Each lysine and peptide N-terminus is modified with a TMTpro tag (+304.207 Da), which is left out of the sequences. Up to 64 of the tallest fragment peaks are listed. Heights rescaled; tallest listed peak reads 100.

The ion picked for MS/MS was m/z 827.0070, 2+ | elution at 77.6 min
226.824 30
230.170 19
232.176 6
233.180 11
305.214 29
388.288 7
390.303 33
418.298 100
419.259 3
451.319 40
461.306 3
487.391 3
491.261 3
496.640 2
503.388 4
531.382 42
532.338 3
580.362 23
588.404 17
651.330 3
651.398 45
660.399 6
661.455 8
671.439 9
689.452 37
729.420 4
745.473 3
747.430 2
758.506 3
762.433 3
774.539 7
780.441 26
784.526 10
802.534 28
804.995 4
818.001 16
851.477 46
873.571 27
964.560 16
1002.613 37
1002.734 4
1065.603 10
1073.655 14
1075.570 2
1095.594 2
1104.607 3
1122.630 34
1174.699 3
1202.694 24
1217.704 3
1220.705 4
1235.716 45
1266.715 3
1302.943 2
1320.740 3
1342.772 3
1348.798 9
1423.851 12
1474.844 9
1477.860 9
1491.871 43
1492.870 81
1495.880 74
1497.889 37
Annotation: 418.298 b1, 851.477 y5, 651.398 y3, 1235.716 y9, 531.382 b2, 451.319 y1, 689.452 b4, 1002.613 b7, 1122.630 y8, 390.303 a1, 305.214 whole tag, 802.534 b5, 873.571 b6, 780.441 y4, 1202.694 b9, 580.362 y2, 588.404 b3, 818.001 precursor-18^2+, 964.560 y6, 1073.655 b8, 1065.603 y7, 784.526 b5-18, 671.439 b4-18, 661.455 a4, 774.539 a5, 503.388 a2, 762.433 y4-18, 1217.704 y9-18, 1174.699 a9
Best hit: ILGTIAEAEK, probability 0.99
Molecular formula: C62[13C]14H131N13[15N]4O22
Calculated monoisotopic mass: 1652.0006 Da
Intensity explained: 64%
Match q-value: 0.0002
Protein: L-glutamate gamma-semialdehyde dehydrogenase (putA, Q6MNK1)
Organism: Bdellovibrio bacteriovorus
Neutral mass: 1651.999 Da

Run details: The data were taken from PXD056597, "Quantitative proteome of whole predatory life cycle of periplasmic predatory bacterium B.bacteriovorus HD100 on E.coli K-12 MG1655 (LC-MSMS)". Sample: Bdellovibrio bacteriovorus HD100. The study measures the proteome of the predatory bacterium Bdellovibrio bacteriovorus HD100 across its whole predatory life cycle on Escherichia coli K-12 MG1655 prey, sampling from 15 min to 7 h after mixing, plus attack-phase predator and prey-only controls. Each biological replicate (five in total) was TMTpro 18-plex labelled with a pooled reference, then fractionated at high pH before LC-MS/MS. Experimental condition: strain: HD100 and K-12 MG1655; material: cell pellet; genotype: wild type; medium: Ca/HEPES buffer. Cleaved with trypsin. Instrument = Orbitrap Fusion Lumos.